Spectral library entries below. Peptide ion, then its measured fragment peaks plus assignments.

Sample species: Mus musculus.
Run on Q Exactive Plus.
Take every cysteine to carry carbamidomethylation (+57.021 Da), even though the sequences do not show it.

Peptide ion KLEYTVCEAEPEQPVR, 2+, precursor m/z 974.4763
{136.075, 64} = Y immonium
{147.112, 70}
{169.133, 62}
{175.118, 315} = y1
{176.019, 78}
{178.052, 273}
{210.024, 497}
{213.122, 68}
{242.185, 91} = b2
{247.143, 59}
{288.202, 73}
{353.217, 122} = b3-18
{354.212, 81}
{371.234, 376}
{475.217, 60}
{499.297, 217} = y4
{506.296, 90} = a4
{534.290, 162} = b4
{602.324, 77}
{617.323, 82} = b5-18
{635.336, 123} = b5
{654.368, 348}
{682.362, 93}
{705.869, 62}
{706.410, 89} = a6
{707.373, 73} = y6-18
{708.363, 70} = y6-17
{716.396, 126} = b6-18
{725.392, 929} = y6
{734.405, 224} = b6
{735.882, 104}
{736.383, 129}
{741.407, 94}
{778.913, 412}
{815.437, 119}
{846.455, 123}
{854.436, 240} = y7
{888.934, 76}
{894.431, 103} = b7
{924.970, 246}
{925.470, 526} = y8
{957.505, 67}
{965.470, 258} = precursor-18^2
{1023.479, 106} = b8
{1054.508, 306} = y9
{1094.514, 144} = b9
{1196.544, 69} = y10-18
{1205.559, 59} = b10-18
{1214.543, 1000} = y10
{1223.554, 373} = b10
{1224.576, 87} = b10 isotope
{1244.670, 76}
{1245.654, 266}
{1313.613, 564} = y11
{1349.639, 70}
{1363.717, 198}
{1410.647, 61}
{1414.661, 724} = y12
{1427.613, 57}
{1449.655, 85} = b12
{1577.724, 617} = b13
{1613.817, 180}
{1706.761, 384} = y14
{1819.849, 176} = y15
Confidence: 99%

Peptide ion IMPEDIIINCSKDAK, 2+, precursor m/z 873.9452
{120.080, 176}
{129.102, 381} = y1-18
{130.086, 60} = y1-17
{134.993, 138}
{136.075, 153}
{147.112, 134} = y1
{157.096, 53}
{167.019, 206}
{169.133, 227}
{175.119, 118}
{178.053, 270}
{185.127, 58}
{195.014, 149}
{197.128, 72}
{199.108, 85}
{200.139, 48} = y2-18
{205.099, 72}
{210.025, 811}
{211.008, 107}
{212.020, 72}
{212.041, 77}
{217.136, 306} = a2
{218.149, 119} = y2
{227.101, 142}
{233.095, 71}
{244.163, 56}
{245.131, 67} = b2
{256.164, 62}
{272.171, 68}
{333.177, 57} = y3
{342.127, 317} = internal PED
{397.208, 72}
{427.216, 112}
{455.213, 226} = internal PEDI
{513.352, 73}
{540.304, 55}
{568.301, 121} = internal PEDII
{594.812, 180}
{660.901, 178}
{677.351, 127}
{678.345, 116}
{681.380, 72} = internal PEDIII
{692.882, 62}
{699.345, 49} = b6
{703.348, 58} = y12^2
{708.337, 66} = y6
{743.362, 52} = y13-17^2
{751.877, 1000} = y13^2
{814.460, 123}
{817.394, 129} = y14^2
{822.370, 235} = y7
{935.458, 376} = y8
{1048.540, 275} = y9
{1116.579, 59}
{1161.620, 113} = y10
{1170.567, 59}
{1187.628, 86}
{1188.616, 75}
{1189.567, 81}
{1276.655, 133} = y11
{1285.604, 134}
{1383.746, 72}
{1405.679, 82} = y12
{1502.754, 312} = y13
Confidence: 99%

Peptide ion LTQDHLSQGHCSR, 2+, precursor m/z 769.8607
{110.071, 163} = H immonium
{112.086, 83} = R-17 immonium
{117.822, 81}
{127.100, 94}
{129.102, 524}
{143.080, 91}
{145.049, 119}
{145.096, 85}
{147.112, 124}
{175.117, 141} = y1
{186.087, 258} = internal QG
{204.133, 134}
{212.335, 81}
{218.312, 83}
{251.152, 100} = internal HL
{266.100, 87}
{272.170, 162}
{355.992, 92}
{422.177, 171} = y3
{498.846, 97}
{541.249, 517} = y9^2
{567.288, 197} = a5
{595.279, 201} = b5
{599.256, 113}
{612.849, 154}
{616.257, 244} = y5
{628.336, 101}
{639.869, 102}
{653.784, 106} = y11-18^2
{654.276, 196} = y11-17^2
{658.852, 161}
{659.355, 165}
{662.787, 174} = y11^2
{667.864, 505}
{667.956, 118}
{668.352, 263}
{676.864, 722}
{680.375, 137} = a6
{708.359, 260} = b6
{713.315, 203} = y12^2
{718.305, 106}
{720.881, 120}
{737.351, 106}
{744.317, 113} = y6
{751.348, 160}
{752.339, 140}
{760.374, 171}
{760.855, 705} = precursor-18^2
{831.350, 1000} = y7
{944.436, 505} = y8
{945.424, 172} = y8 isotope
{1081.479, 279} = y9
{1196.514, 190} = y10
{1292.858, 127}
{1316.693, 102}
Confidence: 99%

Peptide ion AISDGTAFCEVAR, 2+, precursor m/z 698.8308
{101.071, 31}
{102.055, 44} = E immonium
{110.071, 67}
{120.081, 76} = F immonium
{129.102, 319}
{130.086, 39}
{136.075, 212}
{147.112, 109}
{157.133, 1000} = a2
{173.128, 86} = internal IS-28
{175.118, 196} = y1
{176.019, 39}
{178.053, 143}
{179.036, 34}
{185.092, 38}
{185.128, 395} = b2
{199.179, 37}
{201.122, 62} = internal IS
{203.065, 56} = internal SD
{210.024, 465}
{211.009, 289}
{212.019, 36}
{213.004, 35}
{226.154, 81}
{234.143, 31}
{244.164, 453} = a3
{246.155, 83} = y2
{260.086, 51} = internal SDG
{272.164, 100}
{274.100, 36} = internal DGT
{321.172, 32}
{331.123, 35}
{343.122, 52}
{345.223, 57} = y3
{359.163, 35}
{361.130, 34} = internal SDGT
{368.155, 38}
{396.151, 39}
{409.218, 36}
{414.160, 72}
{423.708, 39}
{432.166, 33}
{458.234, 44}
{472.233, 61}
{474.265, 65} = y4
{485.270, 78}
{486.280, 113}
{520.759, 65}
{588.758, 35}
{597.760, 40} = y11-18^2
{634.295, 209} = y5
{690.339, 32}
{781.364, 371} = y6
{786.384, 35}
{798.399, 43}
{846.408, 119}
{852.400, 373} = y7
{953.446, 107} = y8
{1010.468, 323} = y9
{1125.527, 158}
{1153.598, 249}
{1194.518, 107} = y11-18
{1212.527, 659} = y11
{1212.781, 37}
Confidence: 99%

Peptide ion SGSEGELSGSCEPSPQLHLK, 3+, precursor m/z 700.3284
{145.061, 93} = b2
{147.113, 70} = y1
{160.042, 85}
{175.119, 53}
{176.020, 49}
{178.053, 805}
{179.037, 276}
{185.092, 43}
{185.128, 70}
{187.071, 51}
{199.071, 87}
{210.025, 1000}
{211.008, 90}
{212.020, 70}
{212.040, 53}
{214.082, 63} = b3-18
{217.081, 58}
{232.093, 87} = b3
{233.165, 56}
{256.165, 47}
{260.040, 49}
{260.197, 43} = y2
{262.057, 80}
{290.080, 42}
{343.124, 87} = b4-18
{368.230, 60} = y6^2
{372.224, 75}
{385.208, 106}
{397.256, 85} = y3
{404.032, 73}
{455.081, 44}
{456.064, 73}
{460.272, 71} = y8^2
{473.088, 95}
{474.074, 77}
{529.670, 49}
{544.284, 62}
{622.324, 54}
{631.324, 45}
{642.861, 170}
{674.411, 61}
{676.833, 44} = y12^2
{691.365, 76}
{691.861, 147}
{703.336, 97}
{720.347, 89} = y13^2
{726.338, 59}
{735.451, 222} = y6
{742.374, 67}
{742.874, 132}
{744.417, 97}
{776.892, 94} = y14^2
{822.483, 68} = y7
{831.391, 94}
{841.422, 44} = y15^2
{869.925, 108} = y16^2
{901.531, 44} = y8-18
{902.428, 214}
{919.536, 503} = y8
{936.501, 57}
{1015.523, 81}
{1048.585, 54} = y9
{1223.576, 45}
{1224.581, 47}
Confidence: 99%